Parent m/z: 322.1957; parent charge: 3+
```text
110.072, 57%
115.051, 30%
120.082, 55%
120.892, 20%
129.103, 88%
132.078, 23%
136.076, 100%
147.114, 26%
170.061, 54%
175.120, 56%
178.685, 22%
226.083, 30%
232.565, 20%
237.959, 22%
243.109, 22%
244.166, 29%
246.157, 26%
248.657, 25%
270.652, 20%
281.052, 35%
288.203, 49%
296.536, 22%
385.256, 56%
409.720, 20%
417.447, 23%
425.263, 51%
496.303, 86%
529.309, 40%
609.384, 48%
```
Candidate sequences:
* INQLAHLR, high
Modifications: none; Chemical formula: C42H73N15O11; Monoisotopic mass: 963.5614 Da; Precursor error: +4.0 ppm; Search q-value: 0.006; Protein match: Cytochrome b translational activator protein CBS1, mitochondrial (CBS1, P14066); Protein positions: 156-163; Measured neutral mass: 963.565 Da
Annotated peaks:
- 496.303: y(4)
- 110.072: imm H
- 175.120: y(1)
- 425.263: y(3)
- 288.203: y(2)
- 609.384: y(5)
- 248.657: y(4)++

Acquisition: The sample derives from Saccharomyces cerevisiae. Conditions of this sample: material: mitochondria; genotype: wild type; method: Orbitrap Exploris 480, DDA positive mode. Proteins were subjected to digestion with trypsin. The fragments were produced by HCD.